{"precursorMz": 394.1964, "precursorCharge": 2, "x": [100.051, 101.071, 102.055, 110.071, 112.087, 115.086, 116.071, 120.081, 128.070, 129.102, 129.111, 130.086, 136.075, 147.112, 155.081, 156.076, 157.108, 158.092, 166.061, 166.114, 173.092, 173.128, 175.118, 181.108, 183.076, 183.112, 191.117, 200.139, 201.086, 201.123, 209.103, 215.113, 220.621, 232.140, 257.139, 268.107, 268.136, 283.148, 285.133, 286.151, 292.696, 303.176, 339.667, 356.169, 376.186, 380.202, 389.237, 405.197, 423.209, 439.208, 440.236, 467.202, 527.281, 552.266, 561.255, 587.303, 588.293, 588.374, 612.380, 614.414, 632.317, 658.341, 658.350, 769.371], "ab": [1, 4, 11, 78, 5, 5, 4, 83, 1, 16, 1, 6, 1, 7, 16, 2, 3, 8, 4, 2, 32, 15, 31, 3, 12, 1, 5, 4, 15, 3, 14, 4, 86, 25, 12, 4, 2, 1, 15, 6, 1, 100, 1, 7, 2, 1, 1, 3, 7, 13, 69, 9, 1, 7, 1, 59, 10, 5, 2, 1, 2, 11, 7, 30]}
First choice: EAFHAGR
Reliability: almost certain, 99%
Modified residues: none
Formula: C34H50N12O10
Theoretical neutral mass: 786.3773 Da
Precursor error: +1.2 ppm
Share of listed intensity explained: 78%
Backbone bonds with an ion: 6 of 6
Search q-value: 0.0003
From protein: Aldehyde dehydrogenase family 3 member B1 (ALDH3B1, P43353)
Residues: 13-19
Observed mass: 786.378 Da
Residues the ladder does not order: none
What each peak is: {"303.176": "y3+", "220.621": "y4++", "120.081": "imm F", "110.071": "imm H", "440.236": "y4+", "587.303": "y5+", "173.092": "a2+", "175.118": "y1+", "232.140": "y2+", "201.086": "b2+", "285.133": "int. FH", "209.103": "int. HA", "183.076": "b2-H2O+", "257.139": "int. FH-CO", "658.341": "y6+", "102.055": "a1+", "467.202": "b4-H2O+", "158.092": "y1-NH3+", "423.209": "y4-NH3+", "356.169": "int. AFH", "286.151": "y3-NH3+", "112.087": "imm R-NH3", "215.113": "y2-NH3+", "181.108": "int. HA-CO", "157.108": "y1-H2O+"}

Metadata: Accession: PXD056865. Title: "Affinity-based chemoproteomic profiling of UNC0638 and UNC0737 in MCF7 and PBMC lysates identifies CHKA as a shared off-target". Origin (species): Homo sapiens. Sample details: strain: peripheral blood mononuclear cells; material: whole cell lysate; extract: affinity pull-down on immobilised UNC0965 (biotinylated UNC0638). Proteins were proteolysed with trypsin. The instrument used was Q Exactive. Note that fragments of known charge are reported as if singly charged.